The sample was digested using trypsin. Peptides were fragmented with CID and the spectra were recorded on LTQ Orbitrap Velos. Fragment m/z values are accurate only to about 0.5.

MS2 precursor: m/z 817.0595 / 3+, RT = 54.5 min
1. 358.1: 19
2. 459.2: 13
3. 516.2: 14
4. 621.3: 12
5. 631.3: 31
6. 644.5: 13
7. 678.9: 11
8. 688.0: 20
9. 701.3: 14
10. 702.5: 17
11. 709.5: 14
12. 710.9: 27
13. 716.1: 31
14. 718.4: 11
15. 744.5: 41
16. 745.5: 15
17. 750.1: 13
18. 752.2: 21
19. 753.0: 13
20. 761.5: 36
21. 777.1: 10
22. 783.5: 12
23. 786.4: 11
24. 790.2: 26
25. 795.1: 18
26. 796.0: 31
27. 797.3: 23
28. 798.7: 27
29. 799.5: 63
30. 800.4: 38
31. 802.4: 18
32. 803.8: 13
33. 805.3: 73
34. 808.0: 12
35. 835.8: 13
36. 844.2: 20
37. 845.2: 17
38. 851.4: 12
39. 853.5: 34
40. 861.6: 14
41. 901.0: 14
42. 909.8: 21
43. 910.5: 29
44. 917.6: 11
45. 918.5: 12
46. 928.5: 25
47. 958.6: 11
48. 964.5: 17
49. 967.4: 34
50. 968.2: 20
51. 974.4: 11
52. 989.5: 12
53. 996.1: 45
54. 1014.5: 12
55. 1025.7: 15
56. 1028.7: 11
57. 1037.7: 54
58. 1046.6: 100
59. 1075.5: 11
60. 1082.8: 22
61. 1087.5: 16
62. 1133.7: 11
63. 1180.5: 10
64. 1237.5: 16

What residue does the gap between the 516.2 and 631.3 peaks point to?
The match is aspartate (D): gap 115.1, residue mass 115.0.

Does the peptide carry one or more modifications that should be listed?
Yes. Present: oxidation on M14.

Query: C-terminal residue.
Lysine [K].

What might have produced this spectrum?
GLDPHDQPNIDATM(+15.99)IALDGTPNK (firm, 99%)

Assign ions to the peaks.
1046.6 is b(20)²⁺ | 1037.7 is b(20)-H2O²⁺ | 996.1 is b(19)²⁺ | 744.5 is y(7) | 761.5 is b(14)²⁺ | 853.5 is b(16)²⁺ | 967.4 is b(18)²⁺ | 631.3 is y(6) | 928.5 is y(9) | 1082.8 is y(20)²⁺ | 844.2 is y(16)²⁺ | 688.0 is b(13)²⁺ | 358.1 is y(3) | 1087.5 is b(10) | 745.5 is y(7) 13C | 516.2 is y(5) | 459.2 is y(4) | 974.4 is b(9) | 958.6 is b(18)-H2O²⁺ | 1075.5 is y(10)